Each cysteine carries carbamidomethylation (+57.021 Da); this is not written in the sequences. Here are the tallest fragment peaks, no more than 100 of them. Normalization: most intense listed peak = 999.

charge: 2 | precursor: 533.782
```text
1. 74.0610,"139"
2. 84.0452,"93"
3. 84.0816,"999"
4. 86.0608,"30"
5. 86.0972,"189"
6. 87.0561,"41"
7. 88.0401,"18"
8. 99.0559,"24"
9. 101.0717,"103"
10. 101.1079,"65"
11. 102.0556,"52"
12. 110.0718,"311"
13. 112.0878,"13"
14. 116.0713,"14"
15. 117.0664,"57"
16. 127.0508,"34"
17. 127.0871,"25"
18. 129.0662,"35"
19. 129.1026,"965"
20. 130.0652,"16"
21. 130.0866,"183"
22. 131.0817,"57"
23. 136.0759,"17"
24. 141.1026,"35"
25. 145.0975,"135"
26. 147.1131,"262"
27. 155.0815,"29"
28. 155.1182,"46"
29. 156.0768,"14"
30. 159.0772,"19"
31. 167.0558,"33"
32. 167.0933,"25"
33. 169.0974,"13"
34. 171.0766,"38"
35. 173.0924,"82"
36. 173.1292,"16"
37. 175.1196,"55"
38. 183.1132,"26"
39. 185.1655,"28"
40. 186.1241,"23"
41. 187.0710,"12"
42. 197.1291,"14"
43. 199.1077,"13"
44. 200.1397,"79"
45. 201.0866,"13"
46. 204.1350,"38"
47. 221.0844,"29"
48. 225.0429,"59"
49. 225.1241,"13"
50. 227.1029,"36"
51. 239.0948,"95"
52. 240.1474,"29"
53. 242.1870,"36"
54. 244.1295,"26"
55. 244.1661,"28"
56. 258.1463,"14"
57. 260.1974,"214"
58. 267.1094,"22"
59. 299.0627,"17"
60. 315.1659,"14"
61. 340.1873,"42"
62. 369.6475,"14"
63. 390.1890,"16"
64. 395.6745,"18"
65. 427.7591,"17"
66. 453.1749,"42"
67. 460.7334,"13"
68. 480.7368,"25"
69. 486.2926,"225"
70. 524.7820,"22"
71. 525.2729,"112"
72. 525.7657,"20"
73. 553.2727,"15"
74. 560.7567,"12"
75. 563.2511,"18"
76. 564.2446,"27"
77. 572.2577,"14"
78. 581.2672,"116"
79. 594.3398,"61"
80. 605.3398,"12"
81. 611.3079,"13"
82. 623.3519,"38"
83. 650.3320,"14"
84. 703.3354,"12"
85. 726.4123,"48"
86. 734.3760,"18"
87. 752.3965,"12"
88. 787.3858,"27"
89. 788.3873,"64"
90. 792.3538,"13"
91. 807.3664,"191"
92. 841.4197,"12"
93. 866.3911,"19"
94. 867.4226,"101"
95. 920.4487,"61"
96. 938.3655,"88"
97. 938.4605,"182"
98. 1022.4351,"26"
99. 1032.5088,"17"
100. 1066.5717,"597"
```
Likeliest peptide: KADEHPELK (almost certain, 99%)
Modifications: none; Formula: C46H75N13O16; Share of listed intensity explained: 62%; Bond coverage: 7 of 8; Species: Mus musculus
Peak labels: 84.0816: imm K-17; 129.1026: y1-18; 110.0718: imm H; 147.1131: y1; 486.2926: y4; 260.1974: y2; 807.3664: b7; 86.0972: imm L/I; 130.0866: y1-17; 938.4605: y8; 581.2672: b5; 525.2729: prec-17^2; 867.4226: y7; 84.0452: imm E-18; 200.1397: b2; 101.1079: a1; 920.4487: b8; 102.0556: imm E; 340.1873: int(PEL); 453.1749: int(ADEH); 623.3519: y5; 242.1870: y2-18; 564.2446: b5-17; 183.1132: b2-17; 88.0401: imm D; 395.6745: b7-17^2; 553.2727: a5; 315.1659: b3; 752.3965: y6; 605.3398: y5-18

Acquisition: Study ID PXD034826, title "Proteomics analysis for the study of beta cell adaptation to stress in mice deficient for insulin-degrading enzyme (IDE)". The sample derives from Mus musculus. Recorded for this sample: strain: NOD; material: pancreatic islets. Proteins were digested with trypsin. The mass spectrometer used for acquisition was timsTOF. Multiply charged fragments may be listed at their singly charged m/z, since the data were charge-deconvoluted.